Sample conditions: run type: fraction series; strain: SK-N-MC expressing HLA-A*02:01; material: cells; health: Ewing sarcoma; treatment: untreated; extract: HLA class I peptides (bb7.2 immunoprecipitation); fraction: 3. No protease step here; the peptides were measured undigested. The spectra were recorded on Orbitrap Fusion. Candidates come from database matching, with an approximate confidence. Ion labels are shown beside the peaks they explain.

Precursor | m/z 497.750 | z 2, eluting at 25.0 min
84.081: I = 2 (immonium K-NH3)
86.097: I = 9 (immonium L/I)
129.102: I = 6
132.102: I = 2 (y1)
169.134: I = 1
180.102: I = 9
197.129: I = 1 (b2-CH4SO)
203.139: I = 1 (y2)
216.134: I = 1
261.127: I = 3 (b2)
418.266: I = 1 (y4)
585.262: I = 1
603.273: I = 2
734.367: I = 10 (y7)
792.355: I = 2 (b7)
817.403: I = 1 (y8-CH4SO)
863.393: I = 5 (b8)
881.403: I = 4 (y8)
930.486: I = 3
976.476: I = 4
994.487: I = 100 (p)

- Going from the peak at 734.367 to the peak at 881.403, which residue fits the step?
  Observed difference: 147.036. Matching residue: methionine (M) with oxidation. Residue mass: 147.035.

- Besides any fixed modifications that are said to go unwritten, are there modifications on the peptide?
  Yes. To report: oxidation on M2.

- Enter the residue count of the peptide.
  Number of residues: 9.

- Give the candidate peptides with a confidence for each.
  {"LM[+15.9949]SNDSKAL": "99%"}